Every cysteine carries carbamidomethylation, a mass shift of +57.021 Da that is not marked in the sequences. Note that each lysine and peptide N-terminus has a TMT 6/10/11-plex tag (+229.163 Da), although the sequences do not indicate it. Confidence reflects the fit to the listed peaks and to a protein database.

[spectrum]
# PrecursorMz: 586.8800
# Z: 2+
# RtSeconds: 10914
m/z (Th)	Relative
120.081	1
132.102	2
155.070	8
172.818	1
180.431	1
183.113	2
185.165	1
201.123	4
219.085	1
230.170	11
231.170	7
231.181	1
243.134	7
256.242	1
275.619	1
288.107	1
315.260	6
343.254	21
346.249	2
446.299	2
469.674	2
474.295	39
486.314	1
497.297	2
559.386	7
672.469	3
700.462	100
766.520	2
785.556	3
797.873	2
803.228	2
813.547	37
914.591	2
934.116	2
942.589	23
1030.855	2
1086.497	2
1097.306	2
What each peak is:
- y_1, 132.102
- y_2, 231.170
- b_1, 343.254
- b_2, 474.295
- b_4, 700.462
- b_5, 813.547
- b_6, 942.589
- a_1, 315.260
- a_2, 446.299
- a_3, 559.386
- a_4, 672.469
- a_5, 785.556
- a_6, 914.591
- internal LE, 243.134
- cleaved tag, 230.170
Ranking:
1) LMLLLEVI - 0.99
Chemical formula: C53[13C]4H102N9[15N]O13S | Monoisotopic mass: 1171.7453 Da | Precursor error: +0.1 ppm | Cleavages seen: 6 of 7 | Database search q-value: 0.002 | Measured neutral mass: 1171.745 Da | Specificity: one end was not made by the enzyme | Order not shown by the fragments: none

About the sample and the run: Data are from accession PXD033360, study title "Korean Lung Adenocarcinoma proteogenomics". Source species: Homo sapiens. Recorded for this sample: material: lung tissue; clinical group: never-smoker lung adenocarcinoma without EGFR or ALK alteration; extract: tryptic peptides, high-pH reversed-phase fraction, global proteome; fraction: 6. Enzyme used for proteolysis: trypsin. Spectra were acquired by HCD fragmentation; the instrument was Q Exactive.